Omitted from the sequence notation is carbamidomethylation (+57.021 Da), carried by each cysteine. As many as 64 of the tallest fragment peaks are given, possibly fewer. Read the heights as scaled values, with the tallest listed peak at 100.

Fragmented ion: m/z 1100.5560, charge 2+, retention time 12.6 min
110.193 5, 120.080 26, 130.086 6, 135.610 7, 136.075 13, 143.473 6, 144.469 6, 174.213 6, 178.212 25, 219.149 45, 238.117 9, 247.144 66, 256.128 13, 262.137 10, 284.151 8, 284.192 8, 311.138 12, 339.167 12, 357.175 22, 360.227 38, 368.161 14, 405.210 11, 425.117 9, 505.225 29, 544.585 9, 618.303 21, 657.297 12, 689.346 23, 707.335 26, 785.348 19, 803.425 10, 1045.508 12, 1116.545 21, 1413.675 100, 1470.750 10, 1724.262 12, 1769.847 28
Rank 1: FVLAPSATPAEAFIQHDETR, 0.90
Elemental formula: C99H150N26O31
Theoretical neutral mass: 2199.0960 Da
Precursor error: +0.6 ppm
Explained intensity: 63%
Bonds covered: 9 of 19
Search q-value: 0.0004
Precursor neutral mass: 2199.097 Da
Residues whose order the peaks leave open: F1-V2, P5-T8, P9-E11, F13-I14, H16-D17, E18-R20
Fragment ions:
1413.675 y12
247.144 b2
219.149 a2
360.227 b3
1769.847 y16
707.335 y12^2
120.080 imm(F)
357.175 internal-PSAT
1116.545 y9
785.348 y6
256.128 internal-APS
657.297 y5
1045.508 y8
405.210 y3
238.117 internal-APS-18

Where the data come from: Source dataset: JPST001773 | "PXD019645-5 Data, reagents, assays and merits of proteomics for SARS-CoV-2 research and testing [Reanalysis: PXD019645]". enzyme=trypsin. Which instrument? Orbitrap Fusion Lumos.